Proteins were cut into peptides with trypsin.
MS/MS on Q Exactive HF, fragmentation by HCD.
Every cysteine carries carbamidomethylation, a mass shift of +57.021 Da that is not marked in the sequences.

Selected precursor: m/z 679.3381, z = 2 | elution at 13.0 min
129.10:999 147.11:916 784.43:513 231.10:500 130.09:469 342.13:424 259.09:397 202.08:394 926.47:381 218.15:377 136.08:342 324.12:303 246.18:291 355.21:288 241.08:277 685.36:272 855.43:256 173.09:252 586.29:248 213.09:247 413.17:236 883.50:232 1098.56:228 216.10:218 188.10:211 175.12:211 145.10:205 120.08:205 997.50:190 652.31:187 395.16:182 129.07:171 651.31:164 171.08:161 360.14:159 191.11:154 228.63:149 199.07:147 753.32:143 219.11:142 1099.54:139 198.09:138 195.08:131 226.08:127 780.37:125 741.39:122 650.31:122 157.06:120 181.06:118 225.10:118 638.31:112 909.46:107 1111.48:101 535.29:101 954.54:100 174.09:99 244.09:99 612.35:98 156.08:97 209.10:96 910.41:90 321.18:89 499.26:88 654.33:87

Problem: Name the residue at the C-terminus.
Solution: K (lysine).

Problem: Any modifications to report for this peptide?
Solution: Negative.

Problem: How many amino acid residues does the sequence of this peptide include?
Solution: It contains 14 residues.

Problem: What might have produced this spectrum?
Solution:
  SNSDAVVVSTGGHK | firm, 99%

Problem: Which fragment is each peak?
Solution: 129.10 is y1-H2O, 130.09 is y1-NH3, 147.11 is y1, 174.09 is a2, 198.09 is internal TGG-H2O, 202.08 is b2, 216.10 is internal TGG, 499.26 is y5, 535.29 is y11^2, 586.29 is y6, 685.36 is y7, 784.43 is y8, 883.50 is y9, 954.54 is y10

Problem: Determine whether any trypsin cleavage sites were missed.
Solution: Count: 0.

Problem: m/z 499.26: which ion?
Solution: The peak at m/z 499.26 comes from y5, that is, the last 5 residues (TGGHK), charge 1+.